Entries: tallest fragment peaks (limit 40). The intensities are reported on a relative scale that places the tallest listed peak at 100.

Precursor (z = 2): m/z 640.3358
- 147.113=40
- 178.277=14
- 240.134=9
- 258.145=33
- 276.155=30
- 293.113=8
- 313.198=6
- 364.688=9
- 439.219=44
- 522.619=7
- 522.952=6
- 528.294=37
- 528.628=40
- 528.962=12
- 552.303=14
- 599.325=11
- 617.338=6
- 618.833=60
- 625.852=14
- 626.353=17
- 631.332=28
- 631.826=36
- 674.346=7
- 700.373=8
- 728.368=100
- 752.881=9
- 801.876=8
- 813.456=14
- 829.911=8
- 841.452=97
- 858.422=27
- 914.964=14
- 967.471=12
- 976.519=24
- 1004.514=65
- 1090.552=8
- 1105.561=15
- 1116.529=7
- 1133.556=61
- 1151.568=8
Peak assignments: 147.113 is y1+ | 276.155 is y2+ | 439.219 is y3+ | 552.303 is y4+ | 967.471 is y8+ | 313.198 is b2+ | 599.325 is b5+ | 728.368 is b6+ | 364.688 is b6++ | 841.452 is b7+ | 1004.514 is b8+ | 1133.556 is b9+ | 258.145 is y2-H2O+ | 1105.561 is y9-H2O+ | 1116.529 is b9-NH3+ | 700.373 is a6+ | 813.456 is a7+ | 976.519 is a8+ | 631.332 is precursor-H2O++ | 631.826 is precursor-NH3++ | 293.113 is int(YE)
Candidate peptides:
  [Carbamyl]-LRTANEIYEK	highly likely, 85%
Modified residues: carbamylation on the N-terminus
Precursor mass error: +0.2 ppm
Intensity explained: 68%
Backbone bonds with an ion: 6 of 9
Measured neutral mass: 1278.657 Da

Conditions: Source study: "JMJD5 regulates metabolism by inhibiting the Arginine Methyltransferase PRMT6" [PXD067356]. The study's record names Homo sapiens and Mus musculus. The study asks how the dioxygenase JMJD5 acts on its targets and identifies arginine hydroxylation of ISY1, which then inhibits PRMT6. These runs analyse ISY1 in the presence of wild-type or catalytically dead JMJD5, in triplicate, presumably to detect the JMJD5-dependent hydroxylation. Sample conditions: genotype: JMJD5 wild type. Digest: trypsin. Instrument used: Orbitrap Fusion Lumos. Fragmentation used: HCD.